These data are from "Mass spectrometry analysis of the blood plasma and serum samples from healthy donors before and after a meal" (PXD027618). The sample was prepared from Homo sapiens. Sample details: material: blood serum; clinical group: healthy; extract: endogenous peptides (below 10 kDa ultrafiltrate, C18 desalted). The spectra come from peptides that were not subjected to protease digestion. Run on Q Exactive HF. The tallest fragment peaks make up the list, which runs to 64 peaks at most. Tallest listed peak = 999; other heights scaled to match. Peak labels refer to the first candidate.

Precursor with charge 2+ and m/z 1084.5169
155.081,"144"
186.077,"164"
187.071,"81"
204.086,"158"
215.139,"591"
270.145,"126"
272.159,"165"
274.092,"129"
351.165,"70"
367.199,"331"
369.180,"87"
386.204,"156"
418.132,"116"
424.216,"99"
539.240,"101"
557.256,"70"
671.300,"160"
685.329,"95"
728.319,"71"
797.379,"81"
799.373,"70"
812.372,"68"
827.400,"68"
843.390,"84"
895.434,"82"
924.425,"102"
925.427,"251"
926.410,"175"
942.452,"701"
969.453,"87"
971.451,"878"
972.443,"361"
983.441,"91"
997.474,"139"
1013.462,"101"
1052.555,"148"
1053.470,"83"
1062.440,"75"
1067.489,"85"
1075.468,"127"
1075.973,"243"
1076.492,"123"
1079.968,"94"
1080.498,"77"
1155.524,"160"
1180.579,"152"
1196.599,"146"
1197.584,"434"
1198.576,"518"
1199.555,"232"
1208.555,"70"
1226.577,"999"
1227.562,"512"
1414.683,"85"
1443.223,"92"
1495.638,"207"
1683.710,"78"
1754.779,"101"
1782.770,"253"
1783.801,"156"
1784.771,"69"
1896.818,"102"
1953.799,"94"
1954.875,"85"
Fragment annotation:
215.139: y2 +PV
272.159: y3 +G
386.204: y4 +N
942.452: y10
1197.584: y13 +PSA
997.474: y20++
685.329: b6
843.390: b8 +TG
971.451: b9 +Q
1155.524: b11 +PS
1226.577: b12 +A
369.180: y4-NH3
827.400: y9-H2O
924.425: y10-H2O
925.427: y10-NH3
1208.555: b12-H2O
1198.576: a12
155.081: int(PG)
557.256: int(PGDTSV)
Shortlist:
  SSPEQRTGQPSAPGDTSVNGPV (90%)
Elemental formula: C88H142N28O36
Mass error: +2.3 ppm
Matched intensity: 48%
Bond coverage: 9 of 21
Source protein: Serine/threonine-protein phosphatase 6 regulatory subunit 3 (PPP6R3, Q5H9R7)
Residues: 852-873